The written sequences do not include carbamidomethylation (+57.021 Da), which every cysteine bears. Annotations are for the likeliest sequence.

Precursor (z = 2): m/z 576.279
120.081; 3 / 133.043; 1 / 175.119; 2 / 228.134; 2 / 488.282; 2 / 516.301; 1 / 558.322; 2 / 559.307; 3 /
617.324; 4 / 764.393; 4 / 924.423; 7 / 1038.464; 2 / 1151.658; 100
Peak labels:
175.119  y(1)
488.282  y(4)
617.324  y(5)
764.393  y(6)
924.423  y(7)
1038.464  y(8)
228.134  b(2)
120.081  Imm-F
133.043  Imm-C(cam)
Rank 1: LNCFEELAR
Probability correct: 99%
Elemental formula: C49H78N14O16S
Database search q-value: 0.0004
From protein: Apoptosis inhibitor 5-like protein API5 (LOC107806724, A0A1S4BC20)
Position in protein: 394-402
Precursor neutral mass: 1150.543 Da

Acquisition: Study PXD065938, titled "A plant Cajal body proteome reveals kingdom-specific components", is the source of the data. The sample was prepared from Nicotiana benthamiana. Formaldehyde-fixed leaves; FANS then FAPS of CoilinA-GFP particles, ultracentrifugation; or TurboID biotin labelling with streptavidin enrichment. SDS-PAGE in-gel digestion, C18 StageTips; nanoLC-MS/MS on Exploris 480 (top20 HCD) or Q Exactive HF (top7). Digest: trypsin. Fragment peaks have been charge-reduced to 1+ wherever their charge could be determined.